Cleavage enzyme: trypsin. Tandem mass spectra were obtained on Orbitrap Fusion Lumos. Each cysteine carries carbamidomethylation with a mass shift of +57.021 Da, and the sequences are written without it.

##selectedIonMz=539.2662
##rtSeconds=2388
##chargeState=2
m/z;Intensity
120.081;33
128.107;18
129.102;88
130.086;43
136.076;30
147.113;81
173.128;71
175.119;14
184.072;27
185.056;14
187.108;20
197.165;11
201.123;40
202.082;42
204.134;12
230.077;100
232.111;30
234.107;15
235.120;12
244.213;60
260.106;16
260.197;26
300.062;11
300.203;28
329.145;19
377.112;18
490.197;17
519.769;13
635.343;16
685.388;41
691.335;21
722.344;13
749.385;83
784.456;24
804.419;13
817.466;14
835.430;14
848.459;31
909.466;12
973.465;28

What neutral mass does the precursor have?
Applying (m/z − 1.00728) × 2 yields 1076.518 Da.

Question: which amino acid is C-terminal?
Lysine, written K.

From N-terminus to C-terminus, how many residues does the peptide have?
It has 9 residues.

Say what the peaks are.
* 129.102 = y1-H2O
* 130.086 = y1-NH3
* 147.113 = y1
* 202.082 = a2
* 230.077 = b2
* 260.197 = y2
* 329.145 = b3
* 377.112 = int NM(+15.99)D
* 490.197 = int NM(+15.99)DL
* 635.343 = y5
* 685.388 = y6-CH4SO
* 749.385 = y6
* 784.456 = y7-CH4SO
* 848.459 = y7

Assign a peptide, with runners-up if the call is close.
1. NDVNM(+15.99)DLIK (0.99)